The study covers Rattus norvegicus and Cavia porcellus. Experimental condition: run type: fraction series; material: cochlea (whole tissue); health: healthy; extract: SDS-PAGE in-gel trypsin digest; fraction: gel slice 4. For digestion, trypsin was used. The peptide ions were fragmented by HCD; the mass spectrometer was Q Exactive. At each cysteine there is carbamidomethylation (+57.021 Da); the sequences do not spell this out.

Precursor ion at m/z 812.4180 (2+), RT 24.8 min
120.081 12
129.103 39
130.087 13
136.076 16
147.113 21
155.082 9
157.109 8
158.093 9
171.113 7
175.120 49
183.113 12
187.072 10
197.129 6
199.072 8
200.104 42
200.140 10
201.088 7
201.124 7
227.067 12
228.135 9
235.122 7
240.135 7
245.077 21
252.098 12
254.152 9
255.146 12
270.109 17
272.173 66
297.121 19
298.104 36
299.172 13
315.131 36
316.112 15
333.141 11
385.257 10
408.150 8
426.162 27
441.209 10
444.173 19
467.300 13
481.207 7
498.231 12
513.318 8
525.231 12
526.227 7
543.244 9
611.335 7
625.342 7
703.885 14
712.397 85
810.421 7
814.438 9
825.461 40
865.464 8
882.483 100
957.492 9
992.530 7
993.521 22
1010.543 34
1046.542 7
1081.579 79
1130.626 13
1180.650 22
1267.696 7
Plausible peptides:
1. EDAQVAQGPSQQIPR, firm
Modified residues: none | Monoisotopic mass: 1622.8012 Da | Bonds covered: 11 of 14 | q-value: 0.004 | Precursor neutral mass: 1622.821 Da | Peptide ends: one end was not made by the enzyme | Order not fixed by the main ion series: E1-D2, P9-Q11
Explained peaks:
* 882.48 = y8
* 1081.58 = y10
* 272.17 = y2
* 175.12 = y1
* 200.10 = AQ internal
* 825.46 = y7
* 315.13 = DAQ internal
* 298.10 = b3-H2O
* 1010.54 = y9
* 426.16 = b4-H2O
* 1180.65 = y11
* 993.52 = y9-NH3
* 245.08 = b2
* 444.17 = b4
* 316.11 = b3
* 299.17 = AQV internal
* 227.07 = b2-H2O
* 525.23 = b5-H2O
* 255.15 = y2-NH3
* 187.07 = DA internal
* 200.14 = QV-CO internal
* 385.26 = y3
* 441.21 = PSQQ internal
* 228.14 = QV internal
* 158.09 = y1-NH3
* 543.24 = b5
* 155.08 = GP internal
* 865.46 = y8-NH3
* 513.32 = y4
* 157.11 = y1-H2O
* 171.11 = VA internal
* 992.53 = y9-H2O